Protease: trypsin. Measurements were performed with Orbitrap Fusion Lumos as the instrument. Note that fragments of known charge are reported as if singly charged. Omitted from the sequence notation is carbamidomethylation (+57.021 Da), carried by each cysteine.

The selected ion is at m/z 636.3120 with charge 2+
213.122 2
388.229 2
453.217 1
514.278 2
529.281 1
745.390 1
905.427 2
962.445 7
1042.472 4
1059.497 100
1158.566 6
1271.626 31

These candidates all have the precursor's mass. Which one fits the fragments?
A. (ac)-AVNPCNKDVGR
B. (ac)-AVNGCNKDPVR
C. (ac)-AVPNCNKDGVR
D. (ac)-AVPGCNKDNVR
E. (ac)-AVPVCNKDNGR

Candidate D. Matched b and y fragment ions: 3 for A, 3 for B, 4 for C, 8 for D and 4 for E.

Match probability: 99%
Interpreted peaks: 388.229 = y3 | 745.390 = y6 | 905.427 = y7 | 453.217 = y7 2+ | 962.445 = y8 | 1059.497 = y9 | 1158.566 = y10 | 213.122 = b2 | 1042.472 = y9-NH3